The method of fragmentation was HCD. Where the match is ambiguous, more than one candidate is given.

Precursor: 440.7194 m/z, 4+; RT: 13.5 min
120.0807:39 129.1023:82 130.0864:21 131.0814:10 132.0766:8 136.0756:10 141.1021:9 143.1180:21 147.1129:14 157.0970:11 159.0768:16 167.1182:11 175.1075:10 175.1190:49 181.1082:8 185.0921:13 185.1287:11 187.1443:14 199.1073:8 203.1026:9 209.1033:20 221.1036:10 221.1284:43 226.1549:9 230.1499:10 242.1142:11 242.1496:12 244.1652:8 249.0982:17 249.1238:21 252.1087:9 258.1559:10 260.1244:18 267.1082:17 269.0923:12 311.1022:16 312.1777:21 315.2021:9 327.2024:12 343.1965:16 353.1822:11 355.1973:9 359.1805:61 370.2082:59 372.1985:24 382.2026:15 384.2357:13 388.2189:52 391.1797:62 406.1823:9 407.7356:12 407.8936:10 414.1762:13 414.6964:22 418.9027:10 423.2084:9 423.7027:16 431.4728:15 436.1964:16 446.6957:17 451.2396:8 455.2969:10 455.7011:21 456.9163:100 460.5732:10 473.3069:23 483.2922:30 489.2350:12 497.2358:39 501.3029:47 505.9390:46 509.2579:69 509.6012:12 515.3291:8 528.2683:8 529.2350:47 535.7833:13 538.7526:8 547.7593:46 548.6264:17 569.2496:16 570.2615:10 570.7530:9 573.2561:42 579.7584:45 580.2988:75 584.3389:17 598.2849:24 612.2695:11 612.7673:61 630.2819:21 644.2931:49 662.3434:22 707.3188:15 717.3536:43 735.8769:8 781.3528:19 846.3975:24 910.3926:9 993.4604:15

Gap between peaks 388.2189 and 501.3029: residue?
The interval measures 113.0840 and matches leucine or isoleucine (L/I), residue mass 113.0841.

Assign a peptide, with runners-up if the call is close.
KTGTITTFEHAHNM(+15.99)R
Conf.: 0.99

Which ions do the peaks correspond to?
immonium F 120.0807; y1 175.1190; b2 230.1499; TGT-H2O internal 242.1142; b5-H2O++ 242.1496; y2-CH4SO 258.1559; TGT internal 260.1244; b7-H2O++ 343.1965; y6-CH4SO++ 359.1805; b4-H2O 370.2082; y3-CH4SO 372.1985; b4 388.2189; y6++ 391.1797; FEH internal 414.1762; y7-CH4SO++ 423.7027; y3 436.1964; y7-H2O++ 446.6957; y7++ 455.7011; a5 473.3069; b5-H2O 483.2922; y8-CH4SO++ 497.2358; b5 501.3029; y4-CH4SO 509.2579; y8++ 529.2350; y9-CH4SO++ 547.7593; y9-H2O++ 570.7530; y4 573.2561; y9++ 579.7584; y5-CH4SO 580.2988; b6-H2O 584.3389; y10-CH4SO++ 598.2849; y10++ 630.2819; y5 644.2931; y6-CH4SO 717.3536; y6 781.3528; y7-CH4SO 846.3975; y7 910.3926; y8-CH4SO 993.4604

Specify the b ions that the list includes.
b2, b4 and b5.

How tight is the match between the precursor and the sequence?
Theory gives m/z 440.7191; the error is then +0.8 ppm.

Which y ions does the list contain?
y1, y3, y4, y5, y6, y7, y8, y9 and y10.

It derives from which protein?
Elongation factor 2 (EEF2, P13639), residues 481 to 495.